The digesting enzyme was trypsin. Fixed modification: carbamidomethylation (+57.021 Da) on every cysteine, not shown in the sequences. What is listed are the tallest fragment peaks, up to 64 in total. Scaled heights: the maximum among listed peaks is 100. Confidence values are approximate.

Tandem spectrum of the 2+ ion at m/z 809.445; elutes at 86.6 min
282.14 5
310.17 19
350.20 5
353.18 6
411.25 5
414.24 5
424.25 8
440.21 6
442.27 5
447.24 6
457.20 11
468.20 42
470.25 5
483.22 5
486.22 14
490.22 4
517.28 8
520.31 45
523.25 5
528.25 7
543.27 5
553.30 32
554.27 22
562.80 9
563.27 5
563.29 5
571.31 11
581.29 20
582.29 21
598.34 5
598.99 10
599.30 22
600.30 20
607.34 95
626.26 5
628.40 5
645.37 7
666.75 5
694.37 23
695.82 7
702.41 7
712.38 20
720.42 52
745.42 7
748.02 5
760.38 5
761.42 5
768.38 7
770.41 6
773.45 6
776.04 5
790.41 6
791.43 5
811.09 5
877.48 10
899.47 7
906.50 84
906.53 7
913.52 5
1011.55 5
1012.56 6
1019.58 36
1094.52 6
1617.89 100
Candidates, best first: {"ELGADILWLSPIYK": "90%"}
Elemental formula: C78H120N16O21; Share of listed intensity explained: 64%; Measured neutral mass: 1616.875 Da
Peak annotations:
310.17 y2
353.18 b4-H2O
468.20 b5-H2O
486.22 b5
520.31 y4
571.31 a6
581.29 b6-H2O
599.30 b6
607.34 y5
694.37 b7-H2O
702.41 y6-H2O
712.38 b7
720.42 y6
906.50 y7
1011.55 b9
1012.56 b9 13C
1019.58 y8
1617.89 prec